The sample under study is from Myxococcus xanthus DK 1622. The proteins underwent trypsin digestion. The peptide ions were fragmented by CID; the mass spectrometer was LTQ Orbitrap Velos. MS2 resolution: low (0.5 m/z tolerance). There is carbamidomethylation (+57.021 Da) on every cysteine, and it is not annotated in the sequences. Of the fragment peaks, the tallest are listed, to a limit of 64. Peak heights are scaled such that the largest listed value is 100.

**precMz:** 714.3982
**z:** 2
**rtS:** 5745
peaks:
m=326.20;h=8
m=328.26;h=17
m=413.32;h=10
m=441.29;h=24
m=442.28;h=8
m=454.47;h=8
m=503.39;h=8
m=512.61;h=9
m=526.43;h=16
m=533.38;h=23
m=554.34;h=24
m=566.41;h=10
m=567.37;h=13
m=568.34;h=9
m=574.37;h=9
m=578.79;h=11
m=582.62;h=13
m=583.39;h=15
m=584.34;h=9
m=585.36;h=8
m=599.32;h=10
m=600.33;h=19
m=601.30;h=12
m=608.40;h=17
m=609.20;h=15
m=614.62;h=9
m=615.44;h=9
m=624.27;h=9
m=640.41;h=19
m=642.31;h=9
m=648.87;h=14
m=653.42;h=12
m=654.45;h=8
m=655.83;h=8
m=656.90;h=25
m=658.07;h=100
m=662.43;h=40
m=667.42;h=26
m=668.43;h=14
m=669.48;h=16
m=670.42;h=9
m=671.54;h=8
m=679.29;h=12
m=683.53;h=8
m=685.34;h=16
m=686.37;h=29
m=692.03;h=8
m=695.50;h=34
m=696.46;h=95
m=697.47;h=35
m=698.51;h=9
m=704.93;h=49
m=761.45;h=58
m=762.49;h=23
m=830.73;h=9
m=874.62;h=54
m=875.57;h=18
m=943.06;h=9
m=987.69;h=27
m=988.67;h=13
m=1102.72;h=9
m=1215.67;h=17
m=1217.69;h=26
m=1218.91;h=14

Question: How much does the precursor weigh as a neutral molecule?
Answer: The calculation (m/z − 1.00728) × 2 returns 1426.782 Da.

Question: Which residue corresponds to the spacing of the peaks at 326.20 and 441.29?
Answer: The residue matching the gap of 115.09 is aspartate (D), residue mass 115.03.

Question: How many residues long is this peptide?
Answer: It contains 12 residues.

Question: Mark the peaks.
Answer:
- y4, 533.38
- y5 +E, 662.43
- y6 +V, 761.45
- y7 +L, 874.62
- y8 +L, 987.69
- y9 +D, 1102.72
- y10 +D, 1217.69
- y11^2 +P, 658.07
- b3 +LPD, 326.20
- b4 +D, 441.29
- b5 +L, 554.34
- b6 +L, 667.42
- a4, 413.32
- a5, 526.43
- p-H2O^2, 704.93
- b4 isotope, 442.28
- b6 isotope, 668.43
- y6 isotope, 762.49
- y7 isotope, 875.57
- y8 isotope, 988.67

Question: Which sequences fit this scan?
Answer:
- LPDDLLVECLLK (99%)

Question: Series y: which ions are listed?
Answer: y4, y5, y6, y7, y8, y9, y10 and y11.

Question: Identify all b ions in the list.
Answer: b3, b4, b5 and b6.

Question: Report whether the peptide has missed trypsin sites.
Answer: No missed sites.

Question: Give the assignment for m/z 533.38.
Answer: mz=533.38; ion=y4; description=the last 4 residues (CLLK), charge 1+